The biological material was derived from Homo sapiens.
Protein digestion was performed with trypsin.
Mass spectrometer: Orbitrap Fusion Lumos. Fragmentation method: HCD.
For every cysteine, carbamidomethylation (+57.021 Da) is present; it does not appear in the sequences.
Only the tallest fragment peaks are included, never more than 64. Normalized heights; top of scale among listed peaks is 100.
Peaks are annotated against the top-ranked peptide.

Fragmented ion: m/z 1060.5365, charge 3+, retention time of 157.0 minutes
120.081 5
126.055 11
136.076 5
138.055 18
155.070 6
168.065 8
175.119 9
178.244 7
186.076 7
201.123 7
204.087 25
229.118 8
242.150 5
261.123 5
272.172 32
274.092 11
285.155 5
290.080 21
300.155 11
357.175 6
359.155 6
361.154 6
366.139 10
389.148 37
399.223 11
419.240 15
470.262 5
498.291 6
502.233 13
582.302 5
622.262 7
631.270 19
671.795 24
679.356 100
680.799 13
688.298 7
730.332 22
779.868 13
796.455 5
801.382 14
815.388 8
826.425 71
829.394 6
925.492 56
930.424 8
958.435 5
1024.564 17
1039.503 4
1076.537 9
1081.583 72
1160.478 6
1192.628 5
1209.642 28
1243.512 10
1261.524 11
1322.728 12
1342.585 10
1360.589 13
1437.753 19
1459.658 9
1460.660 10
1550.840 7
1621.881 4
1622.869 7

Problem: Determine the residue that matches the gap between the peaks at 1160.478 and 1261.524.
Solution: It works out to 101.046, which fits threonine (T) (residue mass 101.048).

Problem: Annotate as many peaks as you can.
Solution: 175.12: y1 +R; 272.17: y2 +P; 419.24: y3 +F; 582.30: y4 +Y; 679.36: y5 +P; 826.43: y6 +F; 925.49: y7 +V; 1024.56: y8 +V; 1081.58: y9 +G; 1209.64: y10 +Q; 1322.73: y11 +L; 1437.75: y12 +D; 1550.84: y13 +L; 1621.88: y14 +A; 290.08: b2 +CE; 389.15: b3 +V; 502.23: b4 +I; 631.27: b5 +E; 688.30: b6 +G; 801.38: b7 +L; 930.42: b8 +E; 1160.48: b10 +DD; 1261.52: b11 +T; 1360.59: b12 +V; 1459.66: b13 +V; 1243.51: b11-H2O; 1342.59: b12-H2O; 361.15: a3; 201.12: internal TV; 229.12: internal EV; 242.15: internal LQ; 261.12: internal PY; 285.16: internal QGV; 300.16: internal IEG; 357.18: internal DLQ; 399.22: internal VIEG; 470.26: internal LDLQ; 120.08: Imm-F; 136.08: Imm-Y; 1460.66: b13 iso1

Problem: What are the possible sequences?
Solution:
#1 CEVIEGLEDDTVVVALDLQGVVFPYFPR (prob. 99%)

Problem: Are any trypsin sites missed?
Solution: The peptide contains none.

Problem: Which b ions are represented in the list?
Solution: b2, b3, b4, b5, b6, b7, b8, b10, b11, b12 and b13.

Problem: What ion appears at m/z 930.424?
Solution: That peak, m/z 930.424, is b8: the first 8 residues (CEVIEGLE), charge 1+.

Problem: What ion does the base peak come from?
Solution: m/z 679.356 is assigned as y5, that is, the last 5 residues (PYFPR), charge 1+.